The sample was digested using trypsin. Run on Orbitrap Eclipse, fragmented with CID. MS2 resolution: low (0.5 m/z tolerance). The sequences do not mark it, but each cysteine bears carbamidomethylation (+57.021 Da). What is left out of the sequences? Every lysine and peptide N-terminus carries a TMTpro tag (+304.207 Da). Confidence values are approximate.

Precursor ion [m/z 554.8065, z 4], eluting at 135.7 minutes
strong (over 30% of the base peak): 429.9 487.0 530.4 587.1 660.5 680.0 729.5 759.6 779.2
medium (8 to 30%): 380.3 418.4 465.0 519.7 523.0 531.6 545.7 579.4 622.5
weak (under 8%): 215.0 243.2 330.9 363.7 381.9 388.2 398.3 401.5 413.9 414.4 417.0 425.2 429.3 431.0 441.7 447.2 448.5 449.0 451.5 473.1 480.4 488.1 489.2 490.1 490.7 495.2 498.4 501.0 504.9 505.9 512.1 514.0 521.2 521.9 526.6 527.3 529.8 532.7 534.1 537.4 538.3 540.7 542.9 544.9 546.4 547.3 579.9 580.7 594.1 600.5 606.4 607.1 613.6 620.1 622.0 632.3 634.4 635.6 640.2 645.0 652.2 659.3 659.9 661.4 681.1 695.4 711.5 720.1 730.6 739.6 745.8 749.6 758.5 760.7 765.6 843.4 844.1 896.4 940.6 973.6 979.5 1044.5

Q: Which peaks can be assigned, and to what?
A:
414.4: y7++
465.0: y8++ +T
530.4: y9++ +M
587.1: y10++ +I
622.5: y11++ +A
680.0: y12++ +D
729.5: y13++ +V
487.0: y13+++
779.2: y14++ +V
519.7: y14+++
418.4: b1 +I
660.5: b3 +IE
759.6: b4 +V
380.3: b4++
429.9: b5++ +V
523.0: b7++ +DA
579.4: b8++ +I
645.0: b9++ +M
661.4: b3 isotope
760.7: b4 isotope

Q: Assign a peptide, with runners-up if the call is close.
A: IIEVVDAIMTTAQSHQR (prob. 0.99)